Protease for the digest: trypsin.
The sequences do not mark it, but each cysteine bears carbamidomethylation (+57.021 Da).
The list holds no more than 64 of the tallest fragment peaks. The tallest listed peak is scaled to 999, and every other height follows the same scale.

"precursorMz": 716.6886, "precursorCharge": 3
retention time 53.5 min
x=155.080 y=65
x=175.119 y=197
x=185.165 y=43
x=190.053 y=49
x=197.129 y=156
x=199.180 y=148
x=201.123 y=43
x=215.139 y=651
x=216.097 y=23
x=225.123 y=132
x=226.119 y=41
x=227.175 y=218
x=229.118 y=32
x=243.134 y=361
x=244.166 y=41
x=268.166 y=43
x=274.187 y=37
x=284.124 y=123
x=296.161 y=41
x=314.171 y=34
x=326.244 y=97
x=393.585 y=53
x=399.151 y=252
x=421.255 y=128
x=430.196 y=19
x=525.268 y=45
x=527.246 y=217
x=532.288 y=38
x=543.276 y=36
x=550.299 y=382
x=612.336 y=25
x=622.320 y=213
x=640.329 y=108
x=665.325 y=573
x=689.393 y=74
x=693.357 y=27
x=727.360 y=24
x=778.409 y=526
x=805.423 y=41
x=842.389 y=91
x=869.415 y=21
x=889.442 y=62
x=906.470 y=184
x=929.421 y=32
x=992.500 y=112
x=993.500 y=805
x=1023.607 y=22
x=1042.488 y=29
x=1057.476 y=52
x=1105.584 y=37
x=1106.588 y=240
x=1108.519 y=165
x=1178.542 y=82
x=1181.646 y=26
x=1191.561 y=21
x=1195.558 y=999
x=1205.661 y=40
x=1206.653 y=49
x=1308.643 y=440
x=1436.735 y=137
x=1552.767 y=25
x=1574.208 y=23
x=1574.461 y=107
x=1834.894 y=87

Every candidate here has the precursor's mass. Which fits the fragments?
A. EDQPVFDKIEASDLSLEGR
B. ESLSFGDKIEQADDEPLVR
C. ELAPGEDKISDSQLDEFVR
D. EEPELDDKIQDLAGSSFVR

Best fit: C
b and y ions matched: 1 for A, 2 for B, 16 for C and 3 for D.

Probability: 99%
Fragment ions: 1195.558 = y10; 993.500 = y8; 215.139 = a2; 665.325 = y5; 778.409 = y6; 1308.643 = y11; 550.299 = y4; 243.134 = b2; 399.151 = PGED internal; 527.246 = PGEDK internal; 175.119 = y1; 906.470 = y7; 1108.519 = y9; 1436.735 = y12; 225.123 = b2-H2O; 421.255 = y3; 284.124 = PGE internal; 640.329 = PGEDKI internal; 1834.894 = y16; 1178.542 = y10-NH3; 155.080 = PG internal; 889.442 = y7-NH3; 201.123 = IS internal; 296.161 = b3-H2O; 226.119 = APG internal; 532.288 = y4-H2O; 274.187 = y2; 314.171 = b3; 229.118 = LD internal; 929.421 = b17-NH3++; 216.097 = SQ internal; 869.415 = y15++; 430.196 = GEDK internal
Looks chimeric with: LLVISTDVSTINR [z=2] - 227.175 = b2; 326.244 = b3; 689.393 = y6; 992.500 = y9; 1105.584 = y10